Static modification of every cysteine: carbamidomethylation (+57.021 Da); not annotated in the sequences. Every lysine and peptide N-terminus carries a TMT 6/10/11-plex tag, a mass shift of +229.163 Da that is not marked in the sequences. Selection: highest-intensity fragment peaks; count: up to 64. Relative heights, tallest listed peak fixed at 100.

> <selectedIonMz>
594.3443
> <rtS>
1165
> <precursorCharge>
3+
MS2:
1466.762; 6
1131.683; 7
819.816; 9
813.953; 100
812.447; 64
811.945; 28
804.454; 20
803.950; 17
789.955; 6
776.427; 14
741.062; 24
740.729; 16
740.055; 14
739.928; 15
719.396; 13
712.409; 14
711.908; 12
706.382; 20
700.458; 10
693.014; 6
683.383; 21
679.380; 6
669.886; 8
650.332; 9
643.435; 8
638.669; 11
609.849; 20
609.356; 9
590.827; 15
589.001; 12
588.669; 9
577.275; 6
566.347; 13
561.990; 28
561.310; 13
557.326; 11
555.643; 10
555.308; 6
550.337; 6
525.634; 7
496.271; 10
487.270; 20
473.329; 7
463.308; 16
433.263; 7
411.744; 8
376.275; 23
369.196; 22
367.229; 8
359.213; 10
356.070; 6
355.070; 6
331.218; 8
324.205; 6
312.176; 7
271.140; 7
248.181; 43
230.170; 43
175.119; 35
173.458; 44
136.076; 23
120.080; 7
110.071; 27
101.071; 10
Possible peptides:
- EQYPNKFIQR	0.99
Mods: only the fixed ones
Precursor mass error: +4.1 ppm
Explained intensity: 31%
Backbone bonds with an ion: 7 of 9
Species: Homo sapiens
Explained peaks: 101.071 [imm. Q] | 120.080 [imm. F] | 136.076 [imm. Y] | 175.119 [y1] | 230.170 [whole tag] | 331.218 [a1] | 359.213 [b1] | 487.270 [b2] | 566.347 [y7++] | 588.669 [parent-NH3+++] | 589.001 [parent-NH3+++ M+1] | 609.849 [b6++] | 650.332 [b3] | 683.383 [b7++] | 711.908 [y9++] | 712.409 [y9++ M+1] | 739.928 [b8++] | 803.950 [b9++] | 804.454 [b9++ M+1] | 1131.683 [y7]

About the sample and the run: Sample: Homo sapiens. Sample details: material: sperm from semen; clinical group: normal. Proteins were cut into peptides with trypsin. Fragmentation: HCD; instrument: Orbitrap Fusion.